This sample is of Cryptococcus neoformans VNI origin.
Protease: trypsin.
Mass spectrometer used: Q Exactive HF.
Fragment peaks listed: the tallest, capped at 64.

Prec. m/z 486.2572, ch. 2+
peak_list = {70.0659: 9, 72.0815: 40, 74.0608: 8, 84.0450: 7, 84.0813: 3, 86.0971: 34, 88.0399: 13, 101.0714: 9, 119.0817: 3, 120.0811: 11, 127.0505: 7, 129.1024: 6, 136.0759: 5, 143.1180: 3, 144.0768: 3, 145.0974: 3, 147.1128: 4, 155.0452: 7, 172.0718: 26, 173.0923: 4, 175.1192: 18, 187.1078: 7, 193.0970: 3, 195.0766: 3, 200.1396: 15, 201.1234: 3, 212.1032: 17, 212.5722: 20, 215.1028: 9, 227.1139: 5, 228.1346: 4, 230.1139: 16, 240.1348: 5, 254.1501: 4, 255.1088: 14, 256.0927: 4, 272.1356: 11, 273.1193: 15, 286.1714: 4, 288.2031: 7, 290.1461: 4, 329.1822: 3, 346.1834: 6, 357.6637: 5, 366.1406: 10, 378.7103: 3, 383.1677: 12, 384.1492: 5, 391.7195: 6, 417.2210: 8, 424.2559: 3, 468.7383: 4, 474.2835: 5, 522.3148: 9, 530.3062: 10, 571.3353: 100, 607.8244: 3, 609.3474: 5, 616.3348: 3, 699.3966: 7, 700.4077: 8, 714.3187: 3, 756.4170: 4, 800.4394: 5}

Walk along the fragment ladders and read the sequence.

The precursor ion (m/z 486.2572, charge 2+) has a neutral mass of 970.500 Da.

y series (read from the C-terminus; start 19.018, water plus a proton):
y1 175.1192: +156.1014 = R
y2 288.2031: +113.0839 = L/I
y3 474.2835: +186.0804 = W
y4 571.3353: +97.0518 = P
y5 699.3966: +128.0613 = Q
y6 800.4394: +101.0428 = T
Last y ion to MH+: 171.07 = a gap that fits G + N (order open)

Take a proton (1.007) as the start and read the b series from the N-terminus:
b2 172.0718: +171.0645 = a gap that fits G + N (order open)
b3 273.1193: +101.0475 = T

What the steps support is [gap 171.0645]TQPWLR; they leave the rest open. Mass does not tell L from I, so L stands for either.

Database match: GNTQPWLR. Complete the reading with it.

171.0645: GN, 171.064 by calculation
The whole peptide comes to 970.498 Da, against 970.500 measured.

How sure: 99%
Interpreted peaks: 175.12 y1, 288.20 y2, 474.28 y3, 571.34 y4, 286.17 y4^2+, 699.40 y5, 800.44 y6, 172.07 b2, 273.12 b3, 391.72 y6-18^2+, 155.05 b2-17, 255.11 b3-18, 256.09 b3-17, 383.17 b4-18, 384.15 b4-17, 144.08 a2, 212.10 internal-TQ-18, 230.11 internal-TQ, 70.07 P immonium, 74.06 T immonium, 84.05 Q-17 immonium, 86.10 L/I immonium, 101.07 Q immonium
Probably mixed in: ATVGIIAGGGR (2+, m/z 486.28): 173.09 b2, 329.18 b4, 346.18 y4, 417.22 y5, 530.31 y6, 700.41 y8